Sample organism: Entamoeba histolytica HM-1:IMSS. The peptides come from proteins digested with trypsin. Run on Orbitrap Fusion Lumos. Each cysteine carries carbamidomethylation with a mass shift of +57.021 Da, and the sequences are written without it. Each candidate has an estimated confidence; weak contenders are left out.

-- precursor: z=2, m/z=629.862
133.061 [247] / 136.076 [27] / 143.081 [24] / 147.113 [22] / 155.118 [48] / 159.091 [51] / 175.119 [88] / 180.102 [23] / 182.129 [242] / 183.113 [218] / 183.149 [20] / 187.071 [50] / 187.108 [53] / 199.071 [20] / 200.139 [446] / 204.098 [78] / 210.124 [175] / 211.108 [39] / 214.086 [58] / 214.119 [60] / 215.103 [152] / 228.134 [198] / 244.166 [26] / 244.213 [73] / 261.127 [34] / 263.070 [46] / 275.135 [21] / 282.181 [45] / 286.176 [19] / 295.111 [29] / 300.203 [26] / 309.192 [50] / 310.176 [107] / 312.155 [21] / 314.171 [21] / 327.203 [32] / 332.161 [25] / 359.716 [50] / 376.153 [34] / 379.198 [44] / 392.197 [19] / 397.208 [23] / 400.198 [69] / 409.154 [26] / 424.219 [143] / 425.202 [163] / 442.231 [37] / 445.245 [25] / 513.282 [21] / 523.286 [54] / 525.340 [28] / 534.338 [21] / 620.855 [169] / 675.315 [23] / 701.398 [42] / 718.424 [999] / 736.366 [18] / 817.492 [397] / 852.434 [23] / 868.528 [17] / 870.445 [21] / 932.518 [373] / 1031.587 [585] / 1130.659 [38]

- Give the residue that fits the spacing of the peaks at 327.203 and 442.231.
  For a gap of 115.028, the match is aspartate (D), with residue mass 115.027.

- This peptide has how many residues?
  It contains 11 residues.

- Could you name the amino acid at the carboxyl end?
  R = arginine.

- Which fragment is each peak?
  175.119,y(1)
534.338,y(4)
718.424,y(6)
359.716,y(6)^2
817.492,y(7)
932.518,y(8)
1031.587,y(9)
1130.659,y(10)
228.134,b(2)
327.203,b(3)
442.231,b(4)
701.398,y(6)-17
210.124,b(2)-18
211.108,b(2)-17
309.192,b(3)-18
310.176,b(3)-17
424.219,b(4)-18
425.202,b(4)-17
523.286,b(5)-18
200.139,a(2)
620.855,p-18^2
187.108,internal VD-28
215.103,internal VD
312.155,internal DVP
314.171,internal VVD
332.161,internal PSF
445.245,internal PSFL

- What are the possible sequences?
  #1 QVVDVPSFLVR, secure, 99%

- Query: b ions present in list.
  b2, b3 and b4.

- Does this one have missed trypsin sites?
  No, none.

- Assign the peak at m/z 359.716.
  m/z 359.716 is y(6)^2: the last 6 residues (PSFLVR), charge 2+.

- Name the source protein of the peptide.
  Small ribosomal subunit protein uS4 (2.t00127, O15612), residues 139 to 149; number of other genes with the same peptide: 1.